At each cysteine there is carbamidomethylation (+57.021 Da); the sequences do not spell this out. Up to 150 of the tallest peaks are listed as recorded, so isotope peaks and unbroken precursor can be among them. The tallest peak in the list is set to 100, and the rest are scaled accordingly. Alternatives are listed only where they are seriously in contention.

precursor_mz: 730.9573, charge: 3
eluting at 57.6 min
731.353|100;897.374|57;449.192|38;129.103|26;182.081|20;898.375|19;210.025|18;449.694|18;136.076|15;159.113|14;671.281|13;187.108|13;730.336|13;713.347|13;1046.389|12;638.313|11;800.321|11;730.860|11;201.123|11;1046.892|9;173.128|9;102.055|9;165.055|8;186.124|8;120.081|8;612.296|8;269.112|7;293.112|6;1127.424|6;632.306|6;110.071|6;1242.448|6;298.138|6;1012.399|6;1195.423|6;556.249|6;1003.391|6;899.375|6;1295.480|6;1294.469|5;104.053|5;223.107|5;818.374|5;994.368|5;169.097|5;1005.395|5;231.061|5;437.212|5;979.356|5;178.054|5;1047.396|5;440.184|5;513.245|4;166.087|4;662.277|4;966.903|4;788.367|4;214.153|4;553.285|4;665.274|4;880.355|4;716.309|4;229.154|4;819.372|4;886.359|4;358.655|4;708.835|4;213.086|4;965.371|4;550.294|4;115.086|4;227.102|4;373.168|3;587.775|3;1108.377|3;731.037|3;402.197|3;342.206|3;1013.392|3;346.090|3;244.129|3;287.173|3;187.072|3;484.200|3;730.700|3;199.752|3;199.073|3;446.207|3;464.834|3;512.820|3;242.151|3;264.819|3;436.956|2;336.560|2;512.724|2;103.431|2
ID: VSEGKMEGMDDDPEDRMSY
Confidence: very high
Mods: none | Chemical formula: C87H135N23O37S3 | Explained intensity: 49% | Protein match: Tight junction protein 2 (TJP2, Q9UDY2) | Residues: 885-903 | Organism: Homo sapiens | Neutral mass: 2189.850 Da | Residues whose order the peaks leave open: E3-G4, K5-M6, E7-G8, R16-M17
Matched peaks:
imm(E)	102.055
imm(M)	104.053
imm(Y)	136.076
a_2	159.113
b_2-H2O	169.097
y_1	182.081
internal GK	186.124
internal EG	187.072
b_2	187.108
internal DP	213.086
internal PE	227.102
internal DD	231.061
y_2	269.112
b_3-H2O	298.138
internal DDD	346.090
b_4	373.168
internal SEGK	402.197
y_7-H2O^2	440.184
internal EGKM	446.207
y_7^2	449.192
y_7^2 iso1	449.694
y_4	556.249
b_6	632.306
y_5	671.281
y_6	800.321
b_8	818.374
b_8 iso1	819.372
y_7-NH3	880.355
y_7	897.374
y_7 iso1	898.375
y_7 iso2	899.375
y_17-NH3^2	994.368
b_18^2	1005.395
y_8	1012.399
y_18^2	1046.389
y_18^2 iso1	1046.892
y_18^2 iso2	1047.396
y_9	1127.424
y_10	1242.448
b_12	1294.469
b_12 iso1	1295.480

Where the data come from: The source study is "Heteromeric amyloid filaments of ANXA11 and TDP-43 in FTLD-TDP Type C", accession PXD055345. Material from Homo sapiens was analysed. Experimental condition: material: prefrontal cortex, sarkosyl-insoluble filament extract; clinical group: FTLD-TDP type C; extract: sarkosyl-insoluble, chymotrypsin digest; fraction: 1. Digested with chymotrypsin. Spectra were recorded on Q Exactive Plus using HCD fragmentation.